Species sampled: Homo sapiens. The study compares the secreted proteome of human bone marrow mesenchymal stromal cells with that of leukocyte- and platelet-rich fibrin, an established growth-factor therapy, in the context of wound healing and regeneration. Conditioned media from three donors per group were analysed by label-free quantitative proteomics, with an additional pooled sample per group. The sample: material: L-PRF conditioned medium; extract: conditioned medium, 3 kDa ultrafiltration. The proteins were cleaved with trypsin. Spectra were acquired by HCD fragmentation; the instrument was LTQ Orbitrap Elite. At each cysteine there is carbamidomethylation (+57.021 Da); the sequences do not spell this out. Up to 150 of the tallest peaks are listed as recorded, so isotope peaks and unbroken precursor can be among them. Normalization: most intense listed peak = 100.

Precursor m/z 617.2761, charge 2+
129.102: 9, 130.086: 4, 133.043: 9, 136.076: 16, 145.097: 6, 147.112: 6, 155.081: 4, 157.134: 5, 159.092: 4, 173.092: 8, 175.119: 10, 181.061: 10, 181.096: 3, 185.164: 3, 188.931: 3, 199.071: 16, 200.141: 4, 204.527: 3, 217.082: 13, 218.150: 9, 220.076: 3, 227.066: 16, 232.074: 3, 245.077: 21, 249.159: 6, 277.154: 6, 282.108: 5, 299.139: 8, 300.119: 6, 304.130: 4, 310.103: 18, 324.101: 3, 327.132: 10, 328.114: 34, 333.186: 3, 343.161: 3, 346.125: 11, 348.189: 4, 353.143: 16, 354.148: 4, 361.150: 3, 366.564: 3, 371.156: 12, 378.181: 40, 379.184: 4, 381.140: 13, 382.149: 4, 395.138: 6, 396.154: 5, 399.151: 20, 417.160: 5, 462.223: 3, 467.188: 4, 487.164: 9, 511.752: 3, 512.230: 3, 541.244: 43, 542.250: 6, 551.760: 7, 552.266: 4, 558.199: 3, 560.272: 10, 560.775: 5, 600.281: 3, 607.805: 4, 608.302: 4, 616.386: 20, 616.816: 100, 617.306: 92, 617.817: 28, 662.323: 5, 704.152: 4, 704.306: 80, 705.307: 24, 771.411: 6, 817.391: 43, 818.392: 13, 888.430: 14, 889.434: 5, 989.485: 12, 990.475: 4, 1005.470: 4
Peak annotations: 147.11 -> y1 +K | 218.15 -> y2 +A | 378.18 -> y3 +C | 541.24 -> y4 +Y | 704.31 -> y5 +Y | 817.39 -> y6 +L | 888.43 -> y7 +A | 989.49 -> y8 +T | 245.08 -> b2 +ED | 346.13 -> b3 +T | 417.16 -> b4 +A | 129.10 -> y1-H2O | 130.09 -> y1-NH3 | 200.14 -> y2-H2O | 361.15 -> y3-NH3 | 227.07 -> b2-H2O | 328.11 -> b3-H2O | 399.15 -> b4-H2O | 512.23 -> b5-H2O | 217.08 -> a2 | 145.10 -> int. TA-CO | 155.08 -> int. TA-H2O | 173.09 -> int. TA | 232.07 -> int. CA | 249.16 -> int. LY-CO | 277.15 -> int. LY | 299.14 -> int. YY-CO | 324.10 -> int. YC | 327.13 -> int. YY | 348.19 -> int. ALY | 395.14 -> int. YCA | 487.16 -> int. YYC | 558.20 -> int. YYCA | 133.04 -> C(cam) immonium | 136.08 -> Y immonium | 379.18 -> y3 13C | 542.25 -> y4 13C | 705.31 -> y5 13C | 818.39 -> y6 13C | 889.43 -> y7 13C
Likeliest peptide: EDTALYYCAK
Match probability: 99%
Molecular formula: C54H80N12O19S
Precursor mass error: -0.6 ppm
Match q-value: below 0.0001
Observed mass: 1232.538 Da
Residues the ladder does not order: E1-D2